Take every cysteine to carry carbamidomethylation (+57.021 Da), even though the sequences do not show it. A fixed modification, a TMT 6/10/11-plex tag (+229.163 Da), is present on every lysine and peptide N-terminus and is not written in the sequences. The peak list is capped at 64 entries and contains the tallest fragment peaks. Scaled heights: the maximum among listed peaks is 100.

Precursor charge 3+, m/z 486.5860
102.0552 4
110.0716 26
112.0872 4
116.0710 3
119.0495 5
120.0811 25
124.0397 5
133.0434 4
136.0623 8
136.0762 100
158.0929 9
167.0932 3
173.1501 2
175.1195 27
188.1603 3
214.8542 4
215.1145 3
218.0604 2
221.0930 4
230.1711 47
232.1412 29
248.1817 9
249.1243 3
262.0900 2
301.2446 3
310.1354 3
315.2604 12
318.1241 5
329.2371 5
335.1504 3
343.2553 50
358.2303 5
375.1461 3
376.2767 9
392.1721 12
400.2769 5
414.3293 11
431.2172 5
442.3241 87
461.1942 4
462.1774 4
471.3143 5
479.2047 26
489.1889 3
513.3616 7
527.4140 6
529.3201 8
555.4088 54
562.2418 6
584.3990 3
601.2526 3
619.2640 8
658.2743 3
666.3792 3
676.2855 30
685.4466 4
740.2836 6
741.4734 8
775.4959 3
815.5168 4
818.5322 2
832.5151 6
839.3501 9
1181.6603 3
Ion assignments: imm Y (136.0762); b2 (442.3241); b3 (555.4088); b1 (343.2553); cleaved tag (230.1711); y7-CH4SO (676.2855); y1 (175.1195); y4 (479.2047); y3 (392.1721); a1 (315.2604); a2 (414.3293); y8-CH4SO (839.3501); y1-NH3 (158.0929); y6-CH4SO (619.2640); y5-CH4SO (562.2418); b6 (832.5151); y7 (740.2836); a3 (527.4140); y2-NH3 (318.1241); imm R-NH3 (112.0872); y4-H2O (461.1942); imm C(cam) (133.0434); internal YG (221.0930); y4-NH3 (462.1774); b5 (775.4959); y3-NH3 (375.1461); y2 (335.1504); internal GC (218.0604)
Likeliest peptide: LVIYGGM(ox)SGCR
Match confidence: almost certain
Not ruled out: none close
Modified residues: oxidation on M7
Formula: C59[13C]4H105N16[15N]O18S2
Calculated monoisotopic mass: 1456.7369 Da
Precursor mass error: -0.5 ppm
Bond coverage: 10 of 10
Protein: Host cell factor 1 (HCFC1, P51610)
Residues: 218-228
Species: Homo sapiens
Neutral mass: 1456.736 Da
Order not fixed by the main ion series: none

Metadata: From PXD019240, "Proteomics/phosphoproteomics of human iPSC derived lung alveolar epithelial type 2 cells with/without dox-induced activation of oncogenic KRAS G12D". The sample originates from Homo sapiens. Sample details: strain: iPSC line with NKX2-1 GFP and SFTPC tdTomato reporters; material: iPSC-derived alveolar epithelial type 2 cells; genotype: doxycycline-inducible KRAS G12D in AAVS1; extract: whole proteome; tmt mix: doxycycline vs vehicle. Digest: trypsin. Acquired on Q Exactive HF-X. The software merged each recognised isotope cluster into one peak at charge 1.